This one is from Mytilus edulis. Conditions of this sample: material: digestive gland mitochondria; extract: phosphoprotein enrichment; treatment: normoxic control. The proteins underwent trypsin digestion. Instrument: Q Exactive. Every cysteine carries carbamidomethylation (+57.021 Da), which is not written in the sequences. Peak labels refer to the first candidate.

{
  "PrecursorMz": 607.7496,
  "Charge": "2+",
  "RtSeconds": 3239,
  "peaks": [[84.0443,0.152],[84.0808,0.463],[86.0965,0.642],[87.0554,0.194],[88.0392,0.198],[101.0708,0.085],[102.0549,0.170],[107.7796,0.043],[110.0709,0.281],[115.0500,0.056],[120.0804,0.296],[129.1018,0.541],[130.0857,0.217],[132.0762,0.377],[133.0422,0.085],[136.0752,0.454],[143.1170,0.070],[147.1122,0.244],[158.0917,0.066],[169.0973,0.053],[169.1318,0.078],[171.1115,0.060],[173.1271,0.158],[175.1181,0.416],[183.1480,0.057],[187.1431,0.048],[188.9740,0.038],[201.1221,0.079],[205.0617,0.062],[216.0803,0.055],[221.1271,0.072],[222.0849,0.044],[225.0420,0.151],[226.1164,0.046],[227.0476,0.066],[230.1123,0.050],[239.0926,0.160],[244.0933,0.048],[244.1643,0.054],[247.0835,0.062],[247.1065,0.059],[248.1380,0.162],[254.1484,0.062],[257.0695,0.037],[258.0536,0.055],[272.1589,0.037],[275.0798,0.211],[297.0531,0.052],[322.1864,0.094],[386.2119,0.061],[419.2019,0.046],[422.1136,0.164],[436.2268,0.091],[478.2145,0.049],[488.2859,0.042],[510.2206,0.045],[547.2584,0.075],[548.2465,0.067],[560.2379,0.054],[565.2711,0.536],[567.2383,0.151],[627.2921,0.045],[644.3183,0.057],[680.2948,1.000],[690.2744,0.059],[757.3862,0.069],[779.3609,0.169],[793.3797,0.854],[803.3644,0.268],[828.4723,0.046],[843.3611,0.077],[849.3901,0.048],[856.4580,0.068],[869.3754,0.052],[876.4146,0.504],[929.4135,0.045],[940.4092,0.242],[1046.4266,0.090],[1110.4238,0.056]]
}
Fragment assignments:
175.1181,y1
322.1864,y2
436.2268,y3
565.2711,y4
680.2948,y5
793.3797,y6
940.4092,y7
275.0798,b2
422.1136,b3
158.0917,y1-NH3
419.2019,y3-NH3
547.2584,y4-H2O
548.2465,y4-NH3
876.4146,y7-CH4SO
257.0695,b2-H2O
258.0536,b2-NH3
87.0554,a1
247.0835,a2
244.0933,internal-EN
84.0443,imm. E-H2O
86.0965,imm. L/I
88.0392,imm. D
102.0549,imm. E
120.0804,imm. F
133.0422,imm. C(cam)
Best match: NCM[Oxidation]LDENFR (confident)
Calculated monoisotopic mass: 1213.4856 Da; Precursor mass error: -0.8 ppm; Intensity explained: 51%; Bond coverage: 7 of 8; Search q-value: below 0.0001; Stretches of unproven order: N1-C2